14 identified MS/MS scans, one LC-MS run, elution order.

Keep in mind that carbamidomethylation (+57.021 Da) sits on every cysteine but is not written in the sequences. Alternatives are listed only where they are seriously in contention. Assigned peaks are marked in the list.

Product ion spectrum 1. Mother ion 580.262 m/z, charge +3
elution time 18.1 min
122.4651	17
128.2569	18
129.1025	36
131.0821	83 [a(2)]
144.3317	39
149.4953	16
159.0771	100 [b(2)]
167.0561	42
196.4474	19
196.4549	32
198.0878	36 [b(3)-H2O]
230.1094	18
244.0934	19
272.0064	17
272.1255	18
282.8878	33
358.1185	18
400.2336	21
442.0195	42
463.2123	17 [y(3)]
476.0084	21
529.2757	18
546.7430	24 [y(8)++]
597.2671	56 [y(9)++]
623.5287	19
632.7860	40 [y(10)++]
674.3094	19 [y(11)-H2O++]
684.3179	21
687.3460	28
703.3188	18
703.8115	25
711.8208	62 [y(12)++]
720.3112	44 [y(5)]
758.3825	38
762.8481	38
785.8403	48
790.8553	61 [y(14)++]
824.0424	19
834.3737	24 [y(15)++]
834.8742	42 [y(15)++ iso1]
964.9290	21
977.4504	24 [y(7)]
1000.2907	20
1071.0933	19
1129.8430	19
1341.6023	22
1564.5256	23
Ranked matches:
#1 ASGTGTATDKEEQQCR (0.99)
From protein: Periplakin (PPL, A0A671V0I1) | Species: Sparus aurata

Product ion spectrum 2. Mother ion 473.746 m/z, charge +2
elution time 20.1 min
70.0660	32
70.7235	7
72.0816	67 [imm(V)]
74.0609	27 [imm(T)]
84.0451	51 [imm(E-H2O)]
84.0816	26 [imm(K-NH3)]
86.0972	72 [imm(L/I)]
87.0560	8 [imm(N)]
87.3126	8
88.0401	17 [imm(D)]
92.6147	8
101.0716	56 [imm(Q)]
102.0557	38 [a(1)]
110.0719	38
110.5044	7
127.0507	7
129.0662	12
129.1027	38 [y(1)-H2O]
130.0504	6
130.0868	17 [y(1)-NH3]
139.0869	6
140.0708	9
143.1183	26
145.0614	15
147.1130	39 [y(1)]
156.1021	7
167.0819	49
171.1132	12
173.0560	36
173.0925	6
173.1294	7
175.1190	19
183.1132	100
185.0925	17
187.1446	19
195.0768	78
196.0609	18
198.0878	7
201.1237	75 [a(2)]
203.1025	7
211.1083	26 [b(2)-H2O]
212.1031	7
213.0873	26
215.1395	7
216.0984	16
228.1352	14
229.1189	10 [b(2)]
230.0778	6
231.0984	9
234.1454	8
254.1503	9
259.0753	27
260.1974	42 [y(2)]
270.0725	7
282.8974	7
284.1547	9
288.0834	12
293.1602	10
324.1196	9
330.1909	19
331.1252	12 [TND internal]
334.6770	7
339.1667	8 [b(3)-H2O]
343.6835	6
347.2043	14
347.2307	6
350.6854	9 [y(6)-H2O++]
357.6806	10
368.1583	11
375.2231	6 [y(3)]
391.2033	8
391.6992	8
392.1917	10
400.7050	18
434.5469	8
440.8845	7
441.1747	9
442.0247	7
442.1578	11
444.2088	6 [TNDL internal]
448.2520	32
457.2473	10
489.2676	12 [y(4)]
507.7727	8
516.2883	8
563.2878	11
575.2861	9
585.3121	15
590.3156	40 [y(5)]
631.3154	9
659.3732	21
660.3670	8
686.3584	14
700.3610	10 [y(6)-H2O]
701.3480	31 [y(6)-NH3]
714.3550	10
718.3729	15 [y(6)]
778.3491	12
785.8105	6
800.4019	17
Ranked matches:
#1 EVQTNDLK (0.99)

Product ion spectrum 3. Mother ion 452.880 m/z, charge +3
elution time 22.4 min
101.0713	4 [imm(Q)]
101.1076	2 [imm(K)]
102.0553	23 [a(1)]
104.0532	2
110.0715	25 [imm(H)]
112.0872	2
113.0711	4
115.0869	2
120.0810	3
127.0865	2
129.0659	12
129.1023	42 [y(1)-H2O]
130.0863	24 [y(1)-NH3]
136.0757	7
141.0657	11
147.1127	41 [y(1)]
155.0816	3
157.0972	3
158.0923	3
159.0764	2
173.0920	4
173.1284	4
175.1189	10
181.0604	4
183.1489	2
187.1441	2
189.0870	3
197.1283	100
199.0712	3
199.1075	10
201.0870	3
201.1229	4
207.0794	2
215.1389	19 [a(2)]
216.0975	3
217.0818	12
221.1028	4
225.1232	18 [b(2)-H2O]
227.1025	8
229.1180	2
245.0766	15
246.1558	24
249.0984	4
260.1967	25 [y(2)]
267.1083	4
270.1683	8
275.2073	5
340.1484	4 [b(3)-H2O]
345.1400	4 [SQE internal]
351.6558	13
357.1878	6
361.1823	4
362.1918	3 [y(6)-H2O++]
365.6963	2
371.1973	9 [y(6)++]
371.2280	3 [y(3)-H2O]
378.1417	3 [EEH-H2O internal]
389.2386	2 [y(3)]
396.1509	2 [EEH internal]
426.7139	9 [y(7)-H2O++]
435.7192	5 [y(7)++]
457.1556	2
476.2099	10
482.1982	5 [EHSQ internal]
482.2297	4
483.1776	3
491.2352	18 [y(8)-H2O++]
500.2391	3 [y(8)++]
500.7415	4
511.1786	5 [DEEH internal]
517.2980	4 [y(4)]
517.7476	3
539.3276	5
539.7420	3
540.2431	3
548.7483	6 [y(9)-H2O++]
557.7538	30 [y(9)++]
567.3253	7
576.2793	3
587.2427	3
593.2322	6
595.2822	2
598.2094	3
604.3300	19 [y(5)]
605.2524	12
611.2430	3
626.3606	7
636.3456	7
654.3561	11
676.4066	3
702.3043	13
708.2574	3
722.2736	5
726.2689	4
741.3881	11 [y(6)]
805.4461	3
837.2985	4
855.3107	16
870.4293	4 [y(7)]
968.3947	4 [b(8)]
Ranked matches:
#1 ELDEEHSQEIK (0.99)
From protein: non-specific serine/threonine protein kinase (SLK, A0A671WEK7) | Species: Sparus aurata

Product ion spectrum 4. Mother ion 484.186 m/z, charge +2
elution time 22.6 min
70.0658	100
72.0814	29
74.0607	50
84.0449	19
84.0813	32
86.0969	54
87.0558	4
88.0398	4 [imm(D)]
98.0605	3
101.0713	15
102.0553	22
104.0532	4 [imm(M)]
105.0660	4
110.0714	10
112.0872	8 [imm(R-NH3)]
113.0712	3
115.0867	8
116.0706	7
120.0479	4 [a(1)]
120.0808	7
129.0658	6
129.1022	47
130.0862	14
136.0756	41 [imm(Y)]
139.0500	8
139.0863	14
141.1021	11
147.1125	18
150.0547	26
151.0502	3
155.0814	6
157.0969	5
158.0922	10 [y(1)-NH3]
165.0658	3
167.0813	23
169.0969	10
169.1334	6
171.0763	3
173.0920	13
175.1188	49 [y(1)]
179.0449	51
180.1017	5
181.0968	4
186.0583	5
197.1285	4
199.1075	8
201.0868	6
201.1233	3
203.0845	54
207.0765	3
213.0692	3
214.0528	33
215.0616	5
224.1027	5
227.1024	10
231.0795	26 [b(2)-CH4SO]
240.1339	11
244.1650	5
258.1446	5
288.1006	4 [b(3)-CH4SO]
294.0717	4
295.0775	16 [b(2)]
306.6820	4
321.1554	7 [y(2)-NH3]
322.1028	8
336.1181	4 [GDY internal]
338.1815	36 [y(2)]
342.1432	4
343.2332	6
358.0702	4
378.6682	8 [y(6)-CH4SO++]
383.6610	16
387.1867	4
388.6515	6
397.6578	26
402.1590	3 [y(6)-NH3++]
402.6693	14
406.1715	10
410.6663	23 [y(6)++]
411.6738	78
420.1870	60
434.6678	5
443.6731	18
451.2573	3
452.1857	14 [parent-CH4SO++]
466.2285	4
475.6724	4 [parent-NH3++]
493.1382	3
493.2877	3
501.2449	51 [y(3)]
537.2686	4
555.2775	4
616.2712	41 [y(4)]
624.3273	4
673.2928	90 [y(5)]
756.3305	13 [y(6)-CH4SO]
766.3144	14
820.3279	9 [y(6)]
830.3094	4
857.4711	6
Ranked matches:
#1 M[+15.9949]M[+15.9949]GDYYR (0.99)
From protein: 14-3-3 domain-containing protein (ywhaz, A0A671TNW1) | Species: Sparus aurata

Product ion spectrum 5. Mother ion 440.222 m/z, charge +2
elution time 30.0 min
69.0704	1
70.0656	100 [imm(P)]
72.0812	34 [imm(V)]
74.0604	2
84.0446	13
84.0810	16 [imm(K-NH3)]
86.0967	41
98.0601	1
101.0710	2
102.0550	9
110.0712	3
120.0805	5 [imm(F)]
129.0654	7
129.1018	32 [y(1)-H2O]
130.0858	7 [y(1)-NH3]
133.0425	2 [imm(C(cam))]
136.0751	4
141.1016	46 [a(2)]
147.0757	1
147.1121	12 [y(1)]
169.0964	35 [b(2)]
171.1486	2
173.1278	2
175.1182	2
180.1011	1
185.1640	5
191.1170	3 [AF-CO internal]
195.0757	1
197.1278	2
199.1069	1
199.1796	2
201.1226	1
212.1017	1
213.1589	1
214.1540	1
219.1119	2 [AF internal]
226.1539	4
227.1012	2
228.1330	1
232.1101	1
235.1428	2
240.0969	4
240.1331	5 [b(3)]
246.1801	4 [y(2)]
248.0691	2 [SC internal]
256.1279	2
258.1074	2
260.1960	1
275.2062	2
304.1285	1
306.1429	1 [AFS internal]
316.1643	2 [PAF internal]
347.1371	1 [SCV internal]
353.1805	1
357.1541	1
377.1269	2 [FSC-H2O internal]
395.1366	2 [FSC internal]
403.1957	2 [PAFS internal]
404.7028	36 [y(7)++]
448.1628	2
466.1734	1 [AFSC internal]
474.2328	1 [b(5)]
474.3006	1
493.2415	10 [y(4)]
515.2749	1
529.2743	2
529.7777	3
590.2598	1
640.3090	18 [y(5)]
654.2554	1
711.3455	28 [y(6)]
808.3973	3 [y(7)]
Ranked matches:
#1 APAFSCVK (0.99)

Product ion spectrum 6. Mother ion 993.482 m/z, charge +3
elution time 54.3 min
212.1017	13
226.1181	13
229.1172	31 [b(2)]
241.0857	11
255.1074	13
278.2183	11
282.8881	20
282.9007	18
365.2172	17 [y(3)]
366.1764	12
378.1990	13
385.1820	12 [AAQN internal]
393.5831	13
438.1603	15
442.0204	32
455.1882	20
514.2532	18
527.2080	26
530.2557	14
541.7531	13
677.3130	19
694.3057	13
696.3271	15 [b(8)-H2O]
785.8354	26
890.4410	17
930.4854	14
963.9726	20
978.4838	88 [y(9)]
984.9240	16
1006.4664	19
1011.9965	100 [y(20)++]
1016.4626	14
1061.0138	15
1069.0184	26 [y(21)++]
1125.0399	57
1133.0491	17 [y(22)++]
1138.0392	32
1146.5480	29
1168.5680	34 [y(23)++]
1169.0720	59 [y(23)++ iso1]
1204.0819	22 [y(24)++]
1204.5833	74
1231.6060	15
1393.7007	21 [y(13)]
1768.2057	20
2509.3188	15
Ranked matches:
#1 VENGTAAAQNPATTSTAGETKPLSNSDFAK (0.90)
From protein: Spliceosome associated factor 3, U4/U6 recycling protein (SART3, A0A671X2E6) | Species: Sparus aurata

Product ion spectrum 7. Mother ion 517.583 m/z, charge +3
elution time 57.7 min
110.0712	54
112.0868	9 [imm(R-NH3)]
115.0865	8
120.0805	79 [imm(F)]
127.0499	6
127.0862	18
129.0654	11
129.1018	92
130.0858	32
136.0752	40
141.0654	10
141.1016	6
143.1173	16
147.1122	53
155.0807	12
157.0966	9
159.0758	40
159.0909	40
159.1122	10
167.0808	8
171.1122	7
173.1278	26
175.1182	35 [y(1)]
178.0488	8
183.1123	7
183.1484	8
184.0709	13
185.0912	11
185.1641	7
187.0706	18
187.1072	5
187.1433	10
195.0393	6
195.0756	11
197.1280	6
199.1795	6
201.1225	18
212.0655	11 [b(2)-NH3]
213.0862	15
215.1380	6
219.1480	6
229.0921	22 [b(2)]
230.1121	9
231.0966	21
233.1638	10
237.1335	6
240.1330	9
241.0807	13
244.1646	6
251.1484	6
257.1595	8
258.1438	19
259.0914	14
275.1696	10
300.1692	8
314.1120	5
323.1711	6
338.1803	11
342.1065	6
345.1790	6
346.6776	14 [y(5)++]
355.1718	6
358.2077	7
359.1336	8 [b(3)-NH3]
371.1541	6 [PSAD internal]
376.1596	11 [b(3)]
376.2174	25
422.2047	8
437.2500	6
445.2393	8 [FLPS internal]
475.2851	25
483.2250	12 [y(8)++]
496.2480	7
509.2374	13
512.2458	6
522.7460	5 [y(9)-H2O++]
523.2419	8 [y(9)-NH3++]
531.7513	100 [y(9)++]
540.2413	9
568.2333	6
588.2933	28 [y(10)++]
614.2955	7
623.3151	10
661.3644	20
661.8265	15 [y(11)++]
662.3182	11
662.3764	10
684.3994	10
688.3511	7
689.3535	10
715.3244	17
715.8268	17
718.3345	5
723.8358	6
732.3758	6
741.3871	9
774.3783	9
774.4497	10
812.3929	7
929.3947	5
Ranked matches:
#1 NNFLPSADMETRR (0.99)
From protein: ubiquitinyl hydrolase 1 (USP9X, A0A671XWB2) | Species: Sparus aurata

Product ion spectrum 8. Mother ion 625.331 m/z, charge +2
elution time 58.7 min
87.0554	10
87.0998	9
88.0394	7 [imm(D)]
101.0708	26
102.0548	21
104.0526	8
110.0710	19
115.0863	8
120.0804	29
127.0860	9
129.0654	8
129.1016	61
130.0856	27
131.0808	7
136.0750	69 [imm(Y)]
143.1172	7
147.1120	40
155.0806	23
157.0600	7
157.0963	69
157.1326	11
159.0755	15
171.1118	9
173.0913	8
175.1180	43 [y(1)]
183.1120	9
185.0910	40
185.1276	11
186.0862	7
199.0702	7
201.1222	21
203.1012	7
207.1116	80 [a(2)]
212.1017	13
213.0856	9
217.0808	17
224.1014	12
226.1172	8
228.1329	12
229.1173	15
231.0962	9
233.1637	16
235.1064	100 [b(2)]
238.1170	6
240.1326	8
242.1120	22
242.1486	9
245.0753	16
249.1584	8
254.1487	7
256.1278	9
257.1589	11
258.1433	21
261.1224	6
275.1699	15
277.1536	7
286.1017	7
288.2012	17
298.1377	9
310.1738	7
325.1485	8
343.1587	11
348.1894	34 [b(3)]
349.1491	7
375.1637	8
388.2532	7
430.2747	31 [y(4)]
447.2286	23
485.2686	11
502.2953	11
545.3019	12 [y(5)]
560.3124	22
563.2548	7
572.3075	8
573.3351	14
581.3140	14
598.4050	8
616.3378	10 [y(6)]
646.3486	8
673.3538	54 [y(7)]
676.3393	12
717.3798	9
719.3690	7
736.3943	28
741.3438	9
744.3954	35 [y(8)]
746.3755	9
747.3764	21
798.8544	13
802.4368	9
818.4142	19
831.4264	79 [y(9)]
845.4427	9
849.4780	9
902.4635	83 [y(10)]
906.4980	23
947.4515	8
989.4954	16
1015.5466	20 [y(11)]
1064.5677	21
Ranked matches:
#1 AYIASAGADALAR (0.99)
From protein: Striatin-3 (STRN3, A0A671UCZ8) | Species: Sparus aurata
Likely also present: SPGTGLYANLQK, charge 2, m/z 624.83; its peaks: 147.1120 = y(1) | 185.0910 = b(2) | 242.1120 = b(3) | 275.1699 = y(2) | 343.1587 = b(4) | 388.2532 = y(3) | 502.2953 = y(4) | 573.3351 = y(5) | 736.3943 = y(6) | 849.4780 = y(7) | 906.4980 = y(8) | 1064.5677 = y(10)

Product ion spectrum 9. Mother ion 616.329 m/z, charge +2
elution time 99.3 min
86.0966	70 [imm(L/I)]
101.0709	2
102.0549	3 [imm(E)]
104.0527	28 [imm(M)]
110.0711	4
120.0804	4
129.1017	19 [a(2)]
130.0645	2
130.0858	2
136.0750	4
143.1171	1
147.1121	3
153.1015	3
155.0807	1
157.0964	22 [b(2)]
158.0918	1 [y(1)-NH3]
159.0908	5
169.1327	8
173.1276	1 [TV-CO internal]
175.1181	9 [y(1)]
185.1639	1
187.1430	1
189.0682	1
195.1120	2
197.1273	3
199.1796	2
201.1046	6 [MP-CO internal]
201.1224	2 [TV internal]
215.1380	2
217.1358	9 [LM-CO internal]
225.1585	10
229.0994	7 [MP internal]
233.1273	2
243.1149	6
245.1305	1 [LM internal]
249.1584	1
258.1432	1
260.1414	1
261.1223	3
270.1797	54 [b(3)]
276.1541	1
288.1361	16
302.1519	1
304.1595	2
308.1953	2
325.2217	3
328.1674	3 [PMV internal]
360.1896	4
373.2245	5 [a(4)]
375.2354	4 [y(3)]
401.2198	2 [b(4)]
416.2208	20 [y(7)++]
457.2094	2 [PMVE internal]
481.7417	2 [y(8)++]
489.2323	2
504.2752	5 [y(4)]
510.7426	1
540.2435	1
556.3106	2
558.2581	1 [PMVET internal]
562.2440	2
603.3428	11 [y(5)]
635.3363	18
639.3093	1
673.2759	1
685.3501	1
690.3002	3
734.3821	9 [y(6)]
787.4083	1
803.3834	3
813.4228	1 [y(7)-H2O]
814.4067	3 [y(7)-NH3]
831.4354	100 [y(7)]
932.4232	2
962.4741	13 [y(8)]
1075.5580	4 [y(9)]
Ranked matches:
#1 GVLMPMVETVR (0.99)
From protein: Apolipoprotein A-Ib (apoa1b, A0A671TGB2) | Species: Sparus aurata

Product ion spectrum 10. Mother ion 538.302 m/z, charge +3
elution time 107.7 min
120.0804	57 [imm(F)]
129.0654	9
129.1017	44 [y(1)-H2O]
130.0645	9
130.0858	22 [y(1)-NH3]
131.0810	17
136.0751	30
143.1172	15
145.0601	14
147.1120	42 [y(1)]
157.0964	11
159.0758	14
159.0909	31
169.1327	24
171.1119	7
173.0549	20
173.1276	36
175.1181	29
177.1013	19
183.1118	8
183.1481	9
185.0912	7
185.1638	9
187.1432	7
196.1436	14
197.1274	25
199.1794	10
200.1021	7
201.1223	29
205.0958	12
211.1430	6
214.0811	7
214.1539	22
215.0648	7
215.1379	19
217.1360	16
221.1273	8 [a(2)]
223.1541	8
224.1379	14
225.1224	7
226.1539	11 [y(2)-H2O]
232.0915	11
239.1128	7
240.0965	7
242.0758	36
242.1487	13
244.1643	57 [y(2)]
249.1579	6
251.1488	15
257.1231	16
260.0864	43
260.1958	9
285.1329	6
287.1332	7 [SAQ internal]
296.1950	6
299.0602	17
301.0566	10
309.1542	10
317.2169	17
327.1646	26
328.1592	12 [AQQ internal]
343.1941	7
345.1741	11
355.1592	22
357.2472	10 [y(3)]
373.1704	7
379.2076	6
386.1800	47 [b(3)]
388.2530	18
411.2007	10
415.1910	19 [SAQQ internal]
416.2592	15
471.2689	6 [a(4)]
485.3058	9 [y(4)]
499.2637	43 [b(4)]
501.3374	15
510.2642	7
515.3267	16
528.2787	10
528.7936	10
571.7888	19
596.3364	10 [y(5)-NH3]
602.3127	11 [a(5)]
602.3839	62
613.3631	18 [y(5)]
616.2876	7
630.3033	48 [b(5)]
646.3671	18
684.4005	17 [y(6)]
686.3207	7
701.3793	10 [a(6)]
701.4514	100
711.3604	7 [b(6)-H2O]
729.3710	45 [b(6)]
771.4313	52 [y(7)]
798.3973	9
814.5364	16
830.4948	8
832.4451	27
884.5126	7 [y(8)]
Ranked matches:
#1 TFHIMVISAQQLPK (0.99)
From protein: Phosphoinositide phospholipase C (PLCD1, A0A671XDQ2) | Species: Sparus aurata

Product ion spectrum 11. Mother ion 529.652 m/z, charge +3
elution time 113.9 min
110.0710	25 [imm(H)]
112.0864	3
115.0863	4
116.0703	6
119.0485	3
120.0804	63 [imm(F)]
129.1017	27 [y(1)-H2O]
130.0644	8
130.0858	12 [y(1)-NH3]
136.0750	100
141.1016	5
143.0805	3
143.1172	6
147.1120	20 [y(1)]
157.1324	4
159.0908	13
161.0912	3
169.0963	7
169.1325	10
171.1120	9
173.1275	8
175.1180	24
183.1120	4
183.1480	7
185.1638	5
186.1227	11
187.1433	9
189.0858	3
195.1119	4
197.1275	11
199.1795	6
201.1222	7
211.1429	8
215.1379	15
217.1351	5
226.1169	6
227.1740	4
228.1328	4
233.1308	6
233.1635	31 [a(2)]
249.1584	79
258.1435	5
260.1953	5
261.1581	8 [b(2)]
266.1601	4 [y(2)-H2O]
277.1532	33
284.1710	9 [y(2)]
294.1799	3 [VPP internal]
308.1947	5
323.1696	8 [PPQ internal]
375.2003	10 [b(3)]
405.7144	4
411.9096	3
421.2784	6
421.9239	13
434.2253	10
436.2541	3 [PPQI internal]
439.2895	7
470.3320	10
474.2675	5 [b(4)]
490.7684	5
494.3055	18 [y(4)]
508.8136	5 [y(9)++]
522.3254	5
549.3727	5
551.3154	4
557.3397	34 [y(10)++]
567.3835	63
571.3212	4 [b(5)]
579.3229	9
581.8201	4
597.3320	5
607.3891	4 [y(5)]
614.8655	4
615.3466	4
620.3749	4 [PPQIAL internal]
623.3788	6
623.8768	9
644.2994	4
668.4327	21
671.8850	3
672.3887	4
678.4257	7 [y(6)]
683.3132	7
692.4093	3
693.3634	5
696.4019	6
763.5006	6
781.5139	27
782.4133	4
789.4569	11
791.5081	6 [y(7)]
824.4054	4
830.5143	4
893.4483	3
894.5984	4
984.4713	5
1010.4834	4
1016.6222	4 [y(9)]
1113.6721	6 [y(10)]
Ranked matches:
#1 FINVPPQIALPLHK (0.99)
From protein: Protein BCCIP homolog (BCCIP, A0A671Y4L9) | Species: Sparus aurata
Likely also present: ERLPTVPLSGMFNK, charge 3, m/z 530.29; its peaks: 597.3320 = b(5) | 683.3132 = y(6) | 696.4019 = b(6) | 893.4483 = y(8)

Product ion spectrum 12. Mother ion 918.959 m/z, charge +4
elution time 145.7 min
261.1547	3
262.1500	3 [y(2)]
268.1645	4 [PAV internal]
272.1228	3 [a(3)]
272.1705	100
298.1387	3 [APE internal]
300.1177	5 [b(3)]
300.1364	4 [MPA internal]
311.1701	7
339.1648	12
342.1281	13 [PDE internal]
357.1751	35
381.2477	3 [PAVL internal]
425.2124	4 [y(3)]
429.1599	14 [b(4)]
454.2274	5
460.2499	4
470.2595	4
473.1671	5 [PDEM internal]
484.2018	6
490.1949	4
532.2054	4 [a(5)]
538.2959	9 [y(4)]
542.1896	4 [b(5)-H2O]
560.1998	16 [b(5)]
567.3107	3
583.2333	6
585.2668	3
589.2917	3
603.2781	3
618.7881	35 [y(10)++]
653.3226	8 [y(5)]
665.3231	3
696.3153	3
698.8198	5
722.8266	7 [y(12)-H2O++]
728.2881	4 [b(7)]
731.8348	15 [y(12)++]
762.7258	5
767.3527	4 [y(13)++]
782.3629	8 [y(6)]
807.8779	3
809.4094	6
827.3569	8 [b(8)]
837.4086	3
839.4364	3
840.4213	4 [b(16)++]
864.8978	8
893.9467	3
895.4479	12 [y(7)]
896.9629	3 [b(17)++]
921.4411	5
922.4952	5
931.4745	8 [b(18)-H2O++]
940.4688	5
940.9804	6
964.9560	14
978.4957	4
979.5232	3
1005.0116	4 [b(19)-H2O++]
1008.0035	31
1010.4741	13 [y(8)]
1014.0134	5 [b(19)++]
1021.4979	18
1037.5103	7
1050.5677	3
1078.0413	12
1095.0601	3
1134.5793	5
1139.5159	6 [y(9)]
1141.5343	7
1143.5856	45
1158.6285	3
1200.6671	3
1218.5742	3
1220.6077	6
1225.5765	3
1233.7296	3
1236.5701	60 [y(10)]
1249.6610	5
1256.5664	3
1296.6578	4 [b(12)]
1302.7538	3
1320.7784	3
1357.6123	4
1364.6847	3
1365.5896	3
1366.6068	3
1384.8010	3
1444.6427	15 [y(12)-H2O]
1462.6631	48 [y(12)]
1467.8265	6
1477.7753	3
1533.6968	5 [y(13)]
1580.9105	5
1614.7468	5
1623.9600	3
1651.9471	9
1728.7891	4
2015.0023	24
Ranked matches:
#1 SPDEMPAVLISRPQTGLSFLAPEPEDLEDLYSR (0.99)
From protein: 26S proteasome regulatory subunit 6B (PSMC4, A0A671Y2M8) | Species: Sparus aurata

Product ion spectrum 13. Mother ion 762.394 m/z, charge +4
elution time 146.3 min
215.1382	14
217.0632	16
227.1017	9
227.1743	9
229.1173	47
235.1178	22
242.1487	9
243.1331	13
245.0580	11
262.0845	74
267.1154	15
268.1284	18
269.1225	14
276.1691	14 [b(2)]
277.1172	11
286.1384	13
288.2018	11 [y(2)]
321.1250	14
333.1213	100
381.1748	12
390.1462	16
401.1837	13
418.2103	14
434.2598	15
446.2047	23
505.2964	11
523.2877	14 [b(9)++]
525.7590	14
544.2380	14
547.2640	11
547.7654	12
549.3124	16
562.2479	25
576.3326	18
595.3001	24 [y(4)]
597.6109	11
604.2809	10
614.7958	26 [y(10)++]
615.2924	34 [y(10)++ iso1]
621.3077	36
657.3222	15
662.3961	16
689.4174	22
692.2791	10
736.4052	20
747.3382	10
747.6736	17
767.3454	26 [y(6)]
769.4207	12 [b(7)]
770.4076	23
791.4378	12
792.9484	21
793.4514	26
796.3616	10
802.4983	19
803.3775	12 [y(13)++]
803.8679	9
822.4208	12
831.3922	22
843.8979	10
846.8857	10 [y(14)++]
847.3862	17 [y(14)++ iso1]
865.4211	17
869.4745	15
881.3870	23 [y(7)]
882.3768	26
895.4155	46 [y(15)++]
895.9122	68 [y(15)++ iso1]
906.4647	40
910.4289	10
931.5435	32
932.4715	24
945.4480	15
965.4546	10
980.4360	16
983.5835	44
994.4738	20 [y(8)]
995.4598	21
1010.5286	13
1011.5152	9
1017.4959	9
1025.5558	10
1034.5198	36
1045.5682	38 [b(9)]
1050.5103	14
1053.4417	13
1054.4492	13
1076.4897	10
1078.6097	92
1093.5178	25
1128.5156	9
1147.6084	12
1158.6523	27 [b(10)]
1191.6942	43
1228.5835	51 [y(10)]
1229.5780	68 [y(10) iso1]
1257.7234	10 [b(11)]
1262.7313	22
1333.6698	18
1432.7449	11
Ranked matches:
#1 FKLPPGEYLIVPSTFEPHLNGDFCIR (0.99)

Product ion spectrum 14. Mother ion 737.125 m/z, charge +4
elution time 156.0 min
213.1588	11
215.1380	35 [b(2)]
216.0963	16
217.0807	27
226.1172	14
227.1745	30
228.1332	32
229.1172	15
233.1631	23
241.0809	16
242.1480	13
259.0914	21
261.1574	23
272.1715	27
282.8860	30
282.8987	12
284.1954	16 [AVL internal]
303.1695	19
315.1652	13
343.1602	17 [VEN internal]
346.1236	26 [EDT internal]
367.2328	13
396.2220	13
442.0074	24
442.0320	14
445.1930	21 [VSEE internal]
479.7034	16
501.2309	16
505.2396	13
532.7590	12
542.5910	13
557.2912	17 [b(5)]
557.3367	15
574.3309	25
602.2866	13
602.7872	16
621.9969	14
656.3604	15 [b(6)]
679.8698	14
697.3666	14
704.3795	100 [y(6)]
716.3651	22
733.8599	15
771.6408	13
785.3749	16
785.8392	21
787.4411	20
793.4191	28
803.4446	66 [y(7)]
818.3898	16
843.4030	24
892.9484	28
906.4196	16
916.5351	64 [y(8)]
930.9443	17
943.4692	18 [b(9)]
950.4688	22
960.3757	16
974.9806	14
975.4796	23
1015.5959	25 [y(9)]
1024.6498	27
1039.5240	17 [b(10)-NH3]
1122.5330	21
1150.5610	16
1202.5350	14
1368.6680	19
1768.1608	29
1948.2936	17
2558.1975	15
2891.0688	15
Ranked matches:
#1 ITVENVASEIEEAEEDTAVLVSEEVLK (0.90)
From protein: Trichohyalin-like (LOC115580185, A0A671TIU8) | Species: Sparus aurata

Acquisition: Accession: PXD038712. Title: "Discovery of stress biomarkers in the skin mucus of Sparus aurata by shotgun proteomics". Sample: Sparus aurata. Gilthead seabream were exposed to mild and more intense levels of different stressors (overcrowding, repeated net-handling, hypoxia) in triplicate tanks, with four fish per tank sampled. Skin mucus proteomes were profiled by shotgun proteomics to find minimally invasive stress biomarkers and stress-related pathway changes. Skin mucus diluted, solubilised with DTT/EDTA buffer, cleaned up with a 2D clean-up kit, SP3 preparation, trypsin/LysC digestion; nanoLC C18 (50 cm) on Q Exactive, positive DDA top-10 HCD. Sample details: material: skin mucus; treatment: hypoxia. Proteins were subjected to digestion with trypsin. The instrument was Q Exactive.